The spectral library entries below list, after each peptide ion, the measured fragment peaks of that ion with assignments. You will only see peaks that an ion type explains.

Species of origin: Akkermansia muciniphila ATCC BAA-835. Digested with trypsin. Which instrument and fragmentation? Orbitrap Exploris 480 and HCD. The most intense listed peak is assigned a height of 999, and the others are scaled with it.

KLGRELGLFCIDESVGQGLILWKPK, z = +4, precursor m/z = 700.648
[101.071, 207] = imm Q;
[120.081, 393] = imm F;
[129.102, 990] = y1-H2O;
[159.092, 275] = imm W;
[186.087, 229] = int. GQ;
[244.166, 809] = y2;
[300.171, 189] = int. LW;
[315.181, 291] = int. WK;
[372.261, 498] = y3;
[434.276, 206] = b8(2+);
[507.809, 267] = b9(2+);
[558.340, 653] = y4;
[559.318, 497] = b10(2+);
[570.353, 259] = y10(2+);
[615.856, 427] = b11(2+);
[671.425, 999] = y5;
[673.366, 881] = b12(2+);
[737.892, 557] = b13(2+);
[772.402, 844] = b14-H2O(2+);
[781.407, 907] = b14(2+);
[784.509, 887] = y6;
[821.943, 251] = b15-H2O(2+);
[822.434, 241] = b15-NH3(2+);
[830.945, 216] = b15(2+);
[859.455, 200] = b16(2+);
[867.542, 292] = b8;
[893.483, 188] = y16(2+);
[951.993, 575] = b18(2+);
[954.616, 700] = y8;
[1008.536, 329] = b19(2+);
[1139.692, 545] = y10
Reliability: near certain, 99%

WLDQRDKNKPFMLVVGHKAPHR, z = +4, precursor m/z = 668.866
[110.071, 308] = imm H;
[159.092, 301] = imm W;
[175.119, 298] = y1;
[245.130, 218] = int. PF;
[272.176, 286] = a2;
[409.232, 355] = y3;
[480.268, 449] = y4;
[496.946, 269] = y13(3+);
[584.298, 247] = b9-NH3(2+);
[592.813, 528] = b9(2+);
[608.363, 330] = y5;
[622.857, 214] = y11(2+);
[664.611, 616] = precursor-NH3(4+);
[664.858, 712] = precursor-NH3(4+) 13C;
[696.394, 215] = y12(2+);
[731.722, 191] = b18(3+);
[744.916, 999] = y13(2+);
[791.767, 297] = y20(3+);
[802.443, 293] = y7;
[814.388, 181] = b6;
[829.464, 237] = y21(3+);
[886.468, 158] = b14(2+);
[901.520, 191] = y8;
[964.515, 156] = b16(2+);
[1184.611, 158] = b9
Reliability: near certain, 99%